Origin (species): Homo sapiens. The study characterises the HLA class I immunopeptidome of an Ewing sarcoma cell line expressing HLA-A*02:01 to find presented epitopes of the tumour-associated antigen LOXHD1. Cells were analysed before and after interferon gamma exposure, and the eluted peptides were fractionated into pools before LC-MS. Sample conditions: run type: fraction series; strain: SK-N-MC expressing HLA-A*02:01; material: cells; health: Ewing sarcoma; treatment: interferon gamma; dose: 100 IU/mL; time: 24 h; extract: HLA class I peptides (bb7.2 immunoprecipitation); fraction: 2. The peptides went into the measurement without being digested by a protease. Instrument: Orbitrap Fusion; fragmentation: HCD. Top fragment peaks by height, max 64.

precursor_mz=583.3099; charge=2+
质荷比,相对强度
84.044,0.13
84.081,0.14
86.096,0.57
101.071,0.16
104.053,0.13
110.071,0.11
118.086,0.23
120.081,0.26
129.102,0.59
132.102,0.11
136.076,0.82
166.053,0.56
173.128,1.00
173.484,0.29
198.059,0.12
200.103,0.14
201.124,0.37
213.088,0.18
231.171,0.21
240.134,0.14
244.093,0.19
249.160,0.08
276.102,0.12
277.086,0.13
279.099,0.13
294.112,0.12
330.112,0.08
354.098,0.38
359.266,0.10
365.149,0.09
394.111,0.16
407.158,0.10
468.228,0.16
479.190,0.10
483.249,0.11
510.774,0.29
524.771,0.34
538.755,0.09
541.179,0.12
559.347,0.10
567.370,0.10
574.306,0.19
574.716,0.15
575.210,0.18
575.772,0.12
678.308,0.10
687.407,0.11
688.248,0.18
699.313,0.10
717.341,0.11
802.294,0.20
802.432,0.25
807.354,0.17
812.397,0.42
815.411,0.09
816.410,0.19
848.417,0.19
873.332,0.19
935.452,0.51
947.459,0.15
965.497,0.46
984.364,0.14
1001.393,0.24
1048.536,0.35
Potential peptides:
  SLYDQAEKLV	secure
Modified residues: none | Elemental formula: C52H84N12O18 | Theoretical neutral mass: 1164.6027 Da | Share of listed intensity explained: 50% | Bond coverage: 8 of 9 | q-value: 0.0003 | From protein: 26S proteasome non-ATPase regulatory subunit 3 (PSMD3, O43242) | Location: 262-271 | Protein's organism: Homo sapiens | Precursor neutral mass: 1164.605 Da | Order not shown by the fragments: S1-L2
Peak identities: y1 = 118.086; y2 = 231.171; y3 = 359.266; y5 = 559.347; y6 = 687.407; y7 = 802.432; y8 = 965.497; y8(2+) = 483.249; b2 = 201.124; b6 = 678.308; b7 = 807.354; b8 = 935.452; b8(2+) = 468.228; b9 = 1048.536; b9(2+) = 524.771; a2 = 173.128; p-18(2+) = 574.306; internal QA = 200.103; internal DQ = 244.093; internal YD = 279.099; internal YDQ = 407.158; imm E-18 = 84.044; imm K-17 = 84.081; imm L/I = 86.096; imm Q = 101.071; imm Y = 136.076